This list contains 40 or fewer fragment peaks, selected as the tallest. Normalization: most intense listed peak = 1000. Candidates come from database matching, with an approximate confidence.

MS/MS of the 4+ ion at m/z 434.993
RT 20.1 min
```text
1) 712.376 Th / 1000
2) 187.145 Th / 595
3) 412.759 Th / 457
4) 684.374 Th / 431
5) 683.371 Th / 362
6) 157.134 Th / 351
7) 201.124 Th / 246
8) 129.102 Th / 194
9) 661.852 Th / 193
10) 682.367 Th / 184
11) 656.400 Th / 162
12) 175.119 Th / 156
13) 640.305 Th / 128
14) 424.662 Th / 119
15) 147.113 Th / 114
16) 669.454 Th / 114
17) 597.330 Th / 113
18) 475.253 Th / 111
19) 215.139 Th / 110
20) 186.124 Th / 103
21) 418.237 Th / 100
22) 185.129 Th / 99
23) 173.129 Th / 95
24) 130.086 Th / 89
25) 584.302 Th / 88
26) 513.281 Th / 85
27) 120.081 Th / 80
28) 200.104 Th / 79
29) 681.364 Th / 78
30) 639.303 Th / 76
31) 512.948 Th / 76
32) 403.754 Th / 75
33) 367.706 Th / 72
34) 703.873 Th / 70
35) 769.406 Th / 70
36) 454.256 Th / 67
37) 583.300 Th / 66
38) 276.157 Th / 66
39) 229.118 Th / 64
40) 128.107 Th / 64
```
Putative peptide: VTITEIKRDEYLEK 90%
Chemical formula: C77H129N19O26 | Calculated mass: 1735.9356 Da | Protein match: DNA-directed RNA polymerase subunit Rpo1N (rpoA1, Q6LXI8) | Protein positions: 108-121 | Residues the ladder does not order: V1-T2, I6-L12
Peak labels: y1 +K 147.113 | y2 +E 276.157 | y9++ 597.330 | y10++ +E 661.852 | y11++ +T 712.376 | y11+++ 475.253 | y12+++ +I 512.948 | b2 +VT 201.124 | y1-H2O 129.102 | y1-NH3 130.086 | a2 173.129 | y12+++ isotope 513.281

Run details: Species listed for the study: Nitratidesulfovibrio vulgaris str. Hildenborough and Methanococcus maripaludis S2. Conditions of this sample: treatment: monoculture; material: whole cells; medium: CCMA medium, anaerobic, 37 °C; time: stationary phase. Proteolysis: trypsin. The instrument was Orbitrap Exploris 480, and the fragmentation method was HCD.